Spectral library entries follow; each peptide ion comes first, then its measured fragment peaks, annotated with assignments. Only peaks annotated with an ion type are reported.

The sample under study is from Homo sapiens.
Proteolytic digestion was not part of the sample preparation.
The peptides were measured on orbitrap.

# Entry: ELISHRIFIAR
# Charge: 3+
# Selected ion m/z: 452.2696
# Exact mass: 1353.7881
110.071, 100.0 (H immonium)
112.087, 12.1 (R-NH3 immonium)
120.081, 45.8 (F immonium)
175.119, 61.1 (y1)
215.139, 29.4 (a2)
448.267, 10.5 (y7-NH3²⁺)
506.309, 10.9 (y4)
619.392, 31.2 (y5)
758.467, 13.6 (y6-NH3)
775.493, 35.7 (y6)
912.553, 24.8 (y7)
982.556, 25.9 (y8-NH3)
999.585, 97.8 (y8)
1112.669, 70.6 (y9)
//
ID confidence: 99%

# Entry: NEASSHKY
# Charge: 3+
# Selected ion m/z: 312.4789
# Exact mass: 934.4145
84.045, 38.0 (E-H2O immonium)
84.081, 10.1 (K-NH3 immonium)
87.056, 28.5 (a1)
102.055, 11.9 (E immonium)
110.072, 19.3 (H immonium)
136.076, 43.2 (Y immonium)
147.076, 5.8 (y2-NH3²⁺)
182.081, 10.3 (y1)
216.099, 4.4 (a2)
224.122, 11.4 (y3²⁺)
267.637, 18.3 (y4²⁺)
310.176, 14.0 (y2)
402.187, 4.5 (y7-H2O²⁺)
447.235, 15.5 (y3)
534.267, 6.4 (y4)
621.298, 100.0 (y5)
692.336, 26.7 (y6)
//
ID confidence: 99%

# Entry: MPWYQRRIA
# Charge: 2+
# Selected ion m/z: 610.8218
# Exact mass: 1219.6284
136.076, 13.6 (Y immonium)
159.092, 10.2 (W immonium)
201.106, 5.6 (a2)
229.101, 2.8 (b2)
359.240, 2.2 (y3)
415.181, 3.2 (b3)
602.310, 3.8 (precursor-NH3²⁺)
626.373, 7.6 (y5-NH3)
789.437, 29.4 (y6-NH3)
806.464, 2.1 (y6)
887.461, 4.9 (internal PWYQRR)
975.516, 36.4 (y7-NH3)
992.541, 7.4 (y7)
1018.507, 6.5 (b7)
1072.569, 36.2 (y8-NH3)
1089.594, 23.6 (y8)
1131.578, 2.6 (b8)
1220.635, 100.0 (precursor)
//
ID confidence: 99%

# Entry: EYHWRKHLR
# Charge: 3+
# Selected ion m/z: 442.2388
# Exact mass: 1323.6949
110.071, 77.4 (H immonium)
112.087, 4.4 (R-NH3 immonium)
136.076, 30.8 (Y immonium)
175.119, 24.1 (y1)
213.135, 4.6 (y3²⁺)
265.118, 13.4 (a2)
288.204, 7.1 (y2)
301.130, 3.3 (internal YH)
324.145, 3.8 (internal HW)
412.161, 8.4 (b3-H2O)
425.262, 8.5 (y3)
553.357, 13.4 (y4)
608.341, 4.1 (internal HWRK)
692.428, 7.0 (y5-NH3)
709.457, 10.9 (y5)
878.511, 23.4 (y6-NH3)
895.536, 83.5 (y6)
1015.567, 30.6 (y7-NH3)
1032.596, 100.0 (y7)
1195.662, 6.5 (y8)
//
ID confidence: 99%

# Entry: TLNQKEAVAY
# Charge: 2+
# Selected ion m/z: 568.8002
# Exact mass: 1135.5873
84.045, 5.9 (E-H2O immonium)
86.097, 17.6 (L/I immonium)
87.056, 4.5 (N immonium)
101.072, 6.5 (Q immonium)
102.056, 3.8 (E immonium)
136.076, 39.1 (Y immonium)
173.093, 14.7 (internal EA-CO)
182.082, 100.0 (y1)
187.145, 95.7 (a2)
201.087, 16.1 (internal EA)
215.139, 19.7 (b2)
243.109, 14.7 (internal NQ)
253.119, 44.3 (y2)
329.182, 5.9 (b3)
457.241, 6.6 (b4)
500.248, 4.8 (internal NQKE)
680.360, 5.2 (y6)
696.364, 5.9 (b6-H2O)
714.379, 5.2 (b6)
785.414, 43.5 (b7)
884.481, 25.4 (b8)
//
ID confidence: 99%

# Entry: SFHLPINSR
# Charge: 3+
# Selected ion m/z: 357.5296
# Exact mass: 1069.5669
110.072, 47.2 (H immonium)
120.081, 59.9 (F immonium)
158.093, 12.8 (y1-NH3)
175.119, 30.3 (y1)
207.114, 9.5 (a2)
262.152, 20.2 (y2)
324.229, 14.0 (internal LPI)
354.157, 23.4 (b3-H2O)
359.171, 45.3 (y3-NH3)
372.167, 73.8 (b3)
376.195, 100.0 (y3)
398.219, 6.7 (internal FHL)
485.252, 29.8 (b4)
489.280, 11.0 (y4)
586.333, 17.3 (y5)
//
ID confidence: 99%